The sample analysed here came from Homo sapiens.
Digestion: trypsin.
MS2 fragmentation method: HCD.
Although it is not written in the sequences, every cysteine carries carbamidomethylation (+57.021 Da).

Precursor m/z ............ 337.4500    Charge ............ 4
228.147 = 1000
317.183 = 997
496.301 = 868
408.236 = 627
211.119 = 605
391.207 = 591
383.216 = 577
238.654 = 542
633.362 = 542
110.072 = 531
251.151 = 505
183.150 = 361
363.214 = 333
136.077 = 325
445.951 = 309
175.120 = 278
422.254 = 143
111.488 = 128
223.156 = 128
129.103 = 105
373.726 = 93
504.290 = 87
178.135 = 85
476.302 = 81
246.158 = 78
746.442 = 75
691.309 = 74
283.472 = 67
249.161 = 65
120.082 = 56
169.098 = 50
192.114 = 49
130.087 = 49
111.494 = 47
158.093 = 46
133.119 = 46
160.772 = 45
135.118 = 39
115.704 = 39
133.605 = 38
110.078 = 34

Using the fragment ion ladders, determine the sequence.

Precursor (4+) at m/z 337.4500: neutral mass 1345.771 Da.

From the C-terminus, the y series, with water plus one proton (19.018) as its origin:
y1 175.120: +156.102 = R
y2 246.158: +71.038 = A
y3 383.216: +137.058 = H
y4 496.301: +113.085 = L/I
y5 633.362: +137.061 = H
y6 746.442: +113.080 = L/I
Interval from the last y ion to the full peptide (MH+): 600.34 = an unread stretch

b series | from N-terminus | start H+ (1.007):
b2 228.147: +227.140 = a gap that may be A + R, or L/I + N, or Q + V (this step gives no order)
b3 391.207: +163.060 = Y
b4 504.290: +113.083 = L/I

The complement of y 746.442 lies 97.05 from b 504.290: P

Reading, N- to C-terminus: <gap 227.140>YLPLHLHAR (unresolved stretches are given as masses). L stands for leucine or isoleucine, which have the same mass.

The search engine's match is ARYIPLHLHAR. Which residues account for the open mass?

AR weighs 227.138, for the gap of 227.140.
The peptide's calculated mass is 1345.773 Da.

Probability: 90%
Fragment matches:
  228.147 b2
  317.183 y5^2
  496.301 y4
  211.119 b2-NH3
  391.207 b3
  383.216 y3
  633.362 y5
  110.072 imm(H)
  251.151 LH internal
  363.214 a3
  136.077 imm(Y)
  175.120 y1
  422.254 y7^2
  223.156 LH-CO internal
  373.726 y6^2
  504.290 b4
  476.302 a4
  246.158 y2
  746.442 y6
  192.114 y3^2
  158.093 y1-NH3